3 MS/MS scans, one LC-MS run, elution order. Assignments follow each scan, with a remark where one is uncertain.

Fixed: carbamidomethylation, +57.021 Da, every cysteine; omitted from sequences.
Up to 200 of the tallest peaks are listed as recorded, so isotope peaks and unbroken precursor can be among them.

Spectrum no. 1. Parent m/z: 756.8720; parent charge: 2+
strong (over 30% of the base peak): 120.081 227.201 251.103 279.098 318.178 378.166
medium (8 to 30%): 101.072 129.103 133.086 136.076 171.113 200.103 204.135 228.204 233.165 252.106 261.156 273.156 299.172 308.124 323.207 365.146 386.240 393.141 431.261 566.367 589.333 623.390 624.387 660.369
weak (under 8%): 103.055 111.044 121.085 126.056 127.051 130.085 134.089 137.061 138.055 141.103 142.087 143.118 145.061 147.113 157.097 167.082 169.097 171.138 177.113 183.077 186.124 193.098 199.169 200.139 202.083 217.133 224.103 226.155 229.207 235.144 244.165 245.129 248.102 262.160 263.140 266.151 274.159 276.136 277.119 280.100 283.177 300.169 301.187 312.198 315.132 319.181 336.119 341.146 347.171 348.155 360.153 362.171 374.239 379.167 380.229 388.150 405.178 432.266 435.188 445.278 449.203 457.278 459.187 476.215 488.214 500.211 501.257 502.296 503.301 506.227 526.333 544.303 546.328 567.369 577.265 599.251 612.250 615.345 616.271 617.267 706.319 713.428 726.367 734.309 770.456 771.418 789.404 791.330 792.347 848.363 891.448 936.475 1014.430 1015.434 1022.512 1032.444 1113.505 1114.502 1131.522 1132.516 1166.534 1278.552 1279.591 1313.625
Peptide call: unknown

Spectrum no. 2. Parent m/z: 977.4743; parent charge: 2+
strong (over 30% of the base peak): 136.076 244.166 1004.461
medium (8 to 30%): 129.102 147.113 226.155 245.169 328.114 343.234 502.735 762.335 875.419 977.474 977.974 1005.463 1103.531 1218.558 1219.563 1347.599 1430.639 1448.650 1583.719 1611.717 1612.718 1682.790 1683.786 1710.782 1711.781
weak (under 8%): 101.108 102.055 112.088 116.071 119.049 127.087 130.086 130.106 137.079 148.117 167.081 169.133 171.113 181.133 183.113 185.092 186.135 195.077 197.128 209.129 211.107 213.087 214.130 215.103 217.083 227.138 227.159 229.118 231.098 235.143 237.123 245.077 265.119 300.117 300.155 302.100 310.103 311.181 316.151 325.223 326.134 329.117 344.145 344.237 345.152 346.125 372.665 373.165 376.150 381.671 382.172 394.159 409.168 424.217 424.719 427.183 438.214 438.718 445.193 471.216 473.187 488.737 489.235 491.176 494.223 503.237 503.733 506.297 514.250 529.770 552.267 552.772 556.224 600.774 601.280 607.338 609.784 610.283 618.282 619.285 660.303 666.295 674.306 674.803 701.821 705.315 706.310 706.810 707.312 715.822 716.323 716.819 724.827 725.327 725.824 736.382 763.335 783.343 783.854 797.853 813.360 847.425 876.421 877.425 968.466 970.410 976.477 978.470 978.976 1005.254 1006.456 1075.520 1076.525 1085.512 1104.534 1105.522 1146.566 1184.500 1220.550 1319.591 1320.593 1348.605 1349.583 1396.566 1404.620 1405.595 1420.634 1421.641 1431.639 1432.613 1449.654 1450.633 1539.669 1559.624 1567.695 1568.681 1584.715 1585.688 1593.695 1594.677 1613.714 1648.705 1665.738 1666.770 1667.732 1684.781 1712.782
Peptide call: none found

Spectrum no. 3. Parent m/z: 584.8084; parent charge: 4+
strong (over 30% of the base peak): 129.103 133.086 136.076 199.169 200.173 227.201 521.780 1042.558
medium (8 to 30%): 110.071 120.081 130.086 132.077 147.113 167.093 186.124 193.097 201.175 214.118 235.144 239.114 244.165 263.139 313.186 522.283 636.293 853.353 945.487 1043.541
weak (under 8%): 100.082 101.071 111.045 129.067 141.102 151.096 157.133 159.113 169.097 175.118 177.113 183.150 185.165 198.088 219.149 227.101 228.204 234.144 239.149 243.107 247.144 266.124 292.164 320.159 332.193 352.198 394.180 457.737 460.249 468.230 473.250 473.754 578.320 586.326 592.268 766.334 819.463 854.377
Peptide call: GKPFQRSGSPDSLRIFESEAK
Confidence: 0.40
Runners-up: another sequence or form (prob. 0.60)
Interpreted peaks: 101.071 = immonium Q; 120.081 = immonium F; 129.103 = y1-H2O; 130.086 = y1-NH3; 133.086 = b3-H2O^2; 147.113 = y1; 169.097 = b2-NH3; 186.124 = b2; 473.250 = b9^2; 473.754 = b9^2 isotope; 521.780 = b10^2; 522.283 = b10^2 isotope; 945.487 = b9; 1042.558 = b10

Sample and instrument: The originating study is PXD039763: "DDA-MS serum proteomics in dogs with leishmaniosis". The analysed material came from Canis lupus familiaris. Conditions of this sample: material: serum; extract: SCX elution 100 mM NH4HCO3. Cleavage enzyme: trypsin. Recorded on Q Exactive.